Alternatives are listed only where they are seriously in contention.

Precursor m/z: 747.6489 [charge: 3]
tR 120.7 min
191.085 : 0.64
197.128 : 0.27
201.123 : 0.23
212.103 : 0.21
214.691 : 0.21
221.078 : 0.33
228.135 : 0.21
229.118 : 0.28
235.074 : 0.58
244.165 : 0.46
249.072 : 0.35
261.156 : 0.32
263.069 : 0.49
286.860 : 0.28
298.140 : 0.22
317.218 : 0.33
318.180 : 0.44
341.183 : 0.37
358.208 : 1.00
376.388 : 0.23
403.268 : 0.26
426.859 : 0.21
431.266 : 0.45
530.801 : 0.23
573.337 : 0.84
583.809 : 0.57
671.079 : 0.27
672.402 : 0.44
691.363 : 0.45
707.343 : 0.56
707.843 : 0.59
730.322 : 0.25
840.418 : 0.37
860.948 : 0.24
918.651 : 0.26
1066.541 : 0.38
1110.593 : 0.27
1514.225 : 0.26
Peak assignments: y2 = 261.156 | y3 = 358.208 | b2 = 235.074 | y3-NH3 = 341.183
Matches:
1. SM(ox)MDTVYNEFKDM(ox)QMPNK (confidence 35%)
2. SM(ox)M(ox)DTVYNEFKDMQMPNK (confidence 15%)
3. SM(ox)MDTVYNEFKDMQM(ox)PNK (confidence 10%)
Positional isomers that this scan does not fully resolve.
Precursor neutral mass: 2239.925 Da

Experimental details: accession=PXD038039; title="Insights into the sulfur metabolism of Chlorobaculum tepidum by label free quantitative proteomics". Source species: Chlorobaculum tepidum TLS. Conditions of this sample: material: whole cell lysate; time: 40 hours post incubation. Proteolytic enzyme: trypsin. Fragmented by HCD.